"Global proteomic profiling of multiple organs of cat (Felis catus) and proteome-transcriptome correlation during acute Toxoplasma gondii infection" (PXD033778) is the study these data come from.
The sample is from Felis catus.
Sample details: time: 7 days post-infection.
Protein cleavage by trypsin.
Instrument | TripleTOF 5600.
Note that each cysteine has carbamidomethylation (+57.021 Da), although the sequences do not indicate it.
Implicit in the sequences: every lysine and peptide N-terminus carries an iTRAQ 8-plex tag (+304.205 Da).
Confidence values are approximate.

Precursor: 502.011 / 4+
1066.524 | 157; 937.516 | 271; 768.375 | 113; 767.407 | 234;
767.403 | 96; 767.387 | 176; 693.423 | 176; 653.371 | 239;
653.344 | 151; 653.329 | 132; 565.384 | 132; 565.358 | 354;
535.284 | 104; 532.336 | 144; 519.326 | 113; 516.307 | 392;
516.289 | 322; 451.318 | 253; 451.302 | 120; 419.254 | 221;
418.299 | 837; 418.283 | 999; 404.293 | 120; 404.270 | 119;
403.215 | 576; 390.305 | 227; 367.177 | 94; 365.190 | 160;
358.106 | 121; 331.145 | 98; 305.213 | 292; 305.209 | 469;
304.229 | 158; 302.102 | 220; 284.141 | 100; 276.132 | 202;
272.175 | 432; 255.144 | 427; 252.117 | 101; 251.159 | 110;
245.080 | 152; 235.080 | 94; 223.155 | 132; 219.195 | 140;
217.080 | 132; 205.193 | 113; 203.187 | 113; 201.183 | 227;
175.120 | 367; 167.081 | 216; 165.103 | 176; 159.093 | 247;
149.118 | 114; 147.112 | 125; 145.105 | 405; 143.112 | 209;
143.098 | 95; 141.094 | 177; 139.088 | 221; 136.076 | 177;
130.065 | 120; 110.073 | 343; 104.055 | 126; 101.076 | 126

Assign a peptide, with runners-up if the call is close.
IFQMDEGLNHIMPR (almost certain, 99%)

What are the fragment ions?
104.055 imm M, 110.073 imm H, 175.120 y1, 255.144 y2-NH3, 272.175 y2, 302.102 internal DEG, 305.213 tag ion, 390.305 a1, 403.215 y3, 418.299 b1, 516.289 y4, 565.358 b2, 653.344 y5, 693.423 b3, 767.403 y6, 937.516 y8

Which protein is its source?
Ubiquitin carboxyl-terminal hydrolase (USP4, A0ABI7ZS86), residues 546 to 559.

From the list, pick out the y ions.
y1, y2, y3, y4, y5, y6 and y8.

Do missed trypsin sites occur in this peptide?
Count: 0.

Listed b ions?
b1, b2 and b3.